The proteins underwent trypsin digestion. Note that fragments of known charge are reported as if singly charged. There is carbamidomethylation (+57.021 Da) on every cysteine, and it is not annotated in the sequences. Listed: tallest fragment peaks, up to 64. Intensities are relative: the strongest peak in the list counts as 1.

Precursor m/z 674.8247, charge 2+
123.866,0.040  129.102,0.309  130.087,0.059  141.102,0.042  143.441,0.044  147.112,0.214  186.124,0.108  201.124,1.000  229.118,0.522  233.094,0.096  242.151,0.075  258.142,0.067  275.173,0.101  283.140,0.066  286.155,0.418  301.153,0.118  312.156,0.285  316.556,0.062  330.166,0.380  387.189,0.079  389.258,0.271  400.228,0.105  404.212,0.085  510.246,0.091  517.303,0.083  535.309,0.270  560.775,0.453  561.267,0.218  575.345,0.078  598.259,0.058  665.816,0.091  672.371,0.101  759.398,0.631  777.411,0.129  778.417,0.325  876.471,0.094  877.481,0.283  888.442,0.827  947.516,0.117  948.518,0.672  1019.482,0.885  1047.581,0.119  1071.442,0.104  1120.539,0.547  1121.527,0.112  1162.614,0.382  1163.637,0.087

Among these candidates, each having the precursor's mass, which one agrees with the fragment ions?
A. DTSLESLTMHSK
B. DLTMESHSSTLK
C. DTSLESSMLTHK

B - DLTMESHSSTLK. How many b and y ions does each candidate match? 1 for A, 11 for B and 1 for C.

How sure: secure
Marked peaks:
  129.102 y1-H2O
  130.087 y1-NH3
  147.112 y1
  201.124 a2
  229.118 b2
  233.094 TM internal
  312.156 b3-H2O
  330.166 b3
  510.246 y9++
  517.303 y5-H2O
  535.309 y5
  560.775 y10++
  665.816 p-H2O++
  672.371 y6
  759.398 y7
  888.442 y8
  1019.482 y9
  1071.442 b10-H2O
  1120.539 y10